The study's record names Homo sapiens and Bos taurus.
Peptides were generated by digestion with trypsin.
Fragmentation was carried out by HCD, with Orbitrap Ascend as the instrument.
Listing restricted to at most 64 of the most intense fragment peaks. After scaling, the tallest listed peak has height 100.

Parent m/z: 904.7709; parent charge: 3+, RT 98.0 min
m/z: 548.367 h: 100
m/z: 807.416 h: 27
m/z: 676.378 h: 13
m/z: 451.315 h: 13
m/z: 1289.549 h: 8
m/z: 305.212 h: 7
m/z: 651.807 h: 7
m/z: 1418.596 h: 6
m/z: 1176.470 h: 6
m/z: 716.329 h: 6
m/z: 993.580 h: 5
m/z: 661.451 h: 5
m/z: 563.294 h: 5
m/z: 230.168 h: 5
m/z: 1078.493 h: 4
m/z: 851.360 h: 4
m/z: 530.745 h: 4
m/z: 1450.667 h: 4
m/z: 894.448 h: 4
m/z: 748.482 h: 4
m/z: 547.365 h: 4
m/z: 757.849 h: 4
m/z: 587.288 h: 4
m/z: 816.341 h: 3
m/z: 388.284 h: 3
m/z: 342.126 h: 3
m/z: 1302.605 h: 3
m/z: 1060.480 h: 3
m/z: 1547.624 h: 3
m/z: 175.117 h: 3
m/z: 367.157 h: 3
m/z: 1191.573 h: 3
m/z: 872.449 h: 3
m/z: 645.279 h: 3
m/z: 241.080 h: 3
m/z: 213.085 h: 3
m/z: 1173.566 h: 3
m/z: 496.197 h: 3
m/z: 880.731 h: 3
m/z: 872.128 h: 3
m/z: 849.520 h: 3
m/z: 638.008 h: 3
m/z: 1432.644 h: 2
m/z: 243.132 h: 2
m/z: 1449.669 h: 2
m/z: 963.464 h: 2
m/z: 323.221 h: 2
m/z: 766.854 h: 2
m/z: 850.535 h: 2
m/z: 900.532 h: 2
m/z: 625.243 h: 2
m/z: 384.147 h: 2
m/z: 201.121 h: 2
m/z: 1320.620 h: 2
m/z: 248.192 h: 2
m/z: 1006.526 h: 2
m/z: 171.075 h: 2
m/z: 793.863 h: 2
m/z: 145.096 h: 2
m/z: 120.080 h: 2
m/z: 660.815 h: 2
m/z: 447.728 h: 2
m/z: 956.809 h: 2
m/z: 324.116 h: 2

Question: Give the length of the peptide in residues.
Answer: Residue count: 19.

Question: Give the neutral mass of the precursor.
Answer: Neutral mass = 3 × (m/z − 1.00728) = 2711.291 Da.

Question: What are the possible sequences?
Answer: (+304.21)-EELMSS(+79.97)DLEETAGSTSIPK(+304.21) - 0.98

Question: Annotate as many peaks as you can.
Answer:
  451.315 y1
  548.367 y2
  661.451 y3
  748.482 y4
  849.520 y5
  993.580 y7
  563.294 b2
  676.378 b3
  807.416 b4
  894.448 b5
  1176.470 b7
  1289.549 b8
  1418.596 b9
  1547.624 b10
  963.464 b6-H3PO4
  1078.493 b7-H3PO4
  1191.573 b8-H3PO4
  1320.620 b9-H3PO4
  1449.669 b10-H3PO4
  201.121 internal SI
  243.132 internal EL
  305.212 cleaved tag
  1450.667 b10-H3PO4 iso1

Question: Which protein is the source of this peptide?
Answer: Nucleolar protein 56 (NOP56, O00567, Homo sapiens), residues 515 to 533.

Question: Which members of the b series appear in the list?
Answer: b2, b3, b4, b5, b7, b8, b9 and b10.

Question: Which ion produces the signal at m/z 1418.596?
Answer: m/z: 1418.596 | Ion: b9 | Description: the first 9 residues (EELMSSDLE), charge 1+